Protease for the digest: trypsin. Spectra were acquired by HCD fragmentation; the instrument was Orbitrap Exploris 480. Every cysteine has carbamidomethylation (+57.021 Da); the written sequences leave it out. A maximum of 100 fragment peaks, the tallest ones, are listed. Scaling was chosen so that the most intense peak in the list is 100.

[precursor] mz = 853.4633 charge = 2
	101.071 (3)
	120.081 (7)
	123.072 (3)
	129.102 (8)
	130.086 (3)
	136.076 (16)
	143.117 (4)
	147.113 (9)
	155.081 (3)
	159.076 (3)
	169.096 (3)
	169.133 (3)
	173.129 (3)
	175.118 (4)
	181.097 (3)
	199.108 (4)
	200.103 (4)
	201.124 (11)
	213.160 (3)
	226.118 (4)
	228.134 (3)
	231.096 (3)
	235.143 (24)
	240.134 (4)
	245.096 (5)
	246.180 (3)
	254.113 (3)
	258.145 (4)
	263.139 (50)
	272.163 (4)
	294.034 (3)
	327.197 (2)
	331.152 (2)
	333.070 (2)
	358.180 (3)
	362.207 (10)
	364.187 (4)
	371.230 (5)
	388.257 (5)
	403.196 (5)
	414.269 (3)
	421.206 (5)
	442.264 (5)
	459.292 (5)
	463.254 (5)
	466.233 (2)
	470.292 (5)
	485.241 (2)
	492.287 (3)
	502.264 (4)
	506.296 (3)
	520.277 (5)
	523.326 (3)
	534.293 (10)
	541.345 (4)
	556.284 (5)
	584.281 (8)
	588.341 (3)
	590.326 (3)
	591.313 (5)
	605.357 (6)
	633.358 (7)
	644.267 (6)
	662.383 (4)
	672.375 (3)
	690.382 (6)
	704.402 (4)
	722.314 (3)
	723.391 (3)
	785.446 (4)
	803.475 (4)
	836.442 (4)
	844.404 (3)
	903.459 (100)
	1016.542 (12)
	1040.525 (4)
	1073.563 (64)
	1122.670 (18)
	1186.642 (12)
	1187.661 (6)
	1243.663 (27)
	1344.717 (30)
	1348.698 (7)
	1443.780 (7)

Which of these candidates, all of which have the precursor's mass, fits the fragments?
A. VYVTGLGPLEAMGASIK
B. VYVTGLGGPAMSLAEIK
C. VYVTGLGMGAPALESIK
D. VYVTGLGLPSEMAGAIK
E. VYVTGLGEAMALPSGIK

D, sequence VYVTGLGLPSEMAGAIK.

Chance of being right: 99%
Fragment ions: 129.102 [y1-H2O+] | 130.086 [y1-NH3+] | 136.076 [imm. Y] | 147.113 [y1+] | 159.076 [TG internal] | 173.129 [VT-CO internal] | 200.103 [AGA internal] | 201.124 [VT internal] | 228.134 [GLG internal] | 235.143 [a2+] | 240.134 [VTG-H2O internal] | 258.145 [VTG internal] | 263.139 [b2+] | 362.207 [b3+] | 364.187 [YVT internal] | 371.230 [y4-NH3+] | 388.257 [y4+] | 421.206 [YVTG internal] | 442.264 [y5-NH3+] | 459.292 [y5+] | 463.254 [b4+] | 502.264 [b5-H2O+] | 520.277 [b5+] | 590.326 [y6+] | 633.358 [b6+] | 662.383 [a7+] | 672.375 [b7-H2O+] | 690.382 [b7+] | 785.446 [b8-H2O+] | 903.459 [y9+] | 1016.542 [y10+] | 1073.563 [y11+] | 1186.642 [y12+] | 1243.663 [y13+] | 1344.717 [y14+] | 1443.780 [y15+]